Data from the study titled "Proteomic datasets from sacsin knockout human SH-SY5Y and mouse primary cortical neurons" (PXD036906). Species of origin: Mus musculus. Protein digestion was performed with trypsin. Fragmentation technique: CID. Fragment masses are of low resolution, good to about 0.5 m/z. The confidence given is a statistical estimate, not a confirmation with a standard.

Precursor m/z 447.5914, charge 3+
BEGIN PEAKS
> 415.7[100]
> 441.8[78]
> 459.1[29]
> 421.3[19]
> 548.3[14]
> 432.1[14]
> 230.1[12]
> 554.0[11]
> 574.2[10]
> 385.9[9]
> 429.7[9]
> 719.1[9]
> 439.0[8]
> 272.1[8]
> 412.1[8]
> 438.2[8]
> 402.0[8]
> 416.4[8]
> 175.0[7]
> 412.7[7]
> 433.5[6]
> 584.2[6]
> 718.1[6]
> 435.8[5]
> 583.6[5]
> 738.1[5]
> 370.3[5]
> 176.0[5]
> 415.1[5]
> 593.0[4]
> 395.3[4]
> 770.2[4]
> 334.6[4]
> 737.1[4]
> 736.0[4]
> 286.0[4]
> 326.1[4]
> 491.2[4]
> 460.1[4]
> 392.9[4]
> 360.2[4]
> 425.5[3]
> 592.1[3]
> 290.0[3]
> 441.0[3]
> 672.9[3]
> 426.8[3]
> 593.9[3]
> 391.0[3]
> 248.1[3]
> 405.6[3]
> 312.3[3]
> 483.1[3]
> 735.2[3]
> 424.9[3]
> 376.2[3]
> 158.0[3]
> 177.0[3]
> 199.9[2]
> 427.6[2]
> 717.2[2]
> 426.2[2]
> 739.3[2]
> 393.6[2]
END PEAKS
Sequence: (+229.16)-RGGAPVDVNAR
Match probability: 99%
Precursor error: +0.0 ppm
Matched intensity: 22%
Backbone bonds with an ion: 7 of 10
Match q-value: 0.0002
Source protein: Ankyrin repeat domain-containing protein SOWAHA (Sowaha, Q8BLS7)
Location: 370-380
Measured neutral mass: 1339.752 Da
Fragment matches: y1+ = 175.0, y4++ = 230.1, y3+ = 360.2, y7++ = 385.9, y8-H2O++ = 412.1, y8++ = 421.3, y4+ = 459.1, y4+ isotope = 460.1, b9++ = 548.3, y5+ = 574.2, y7+ = 770.2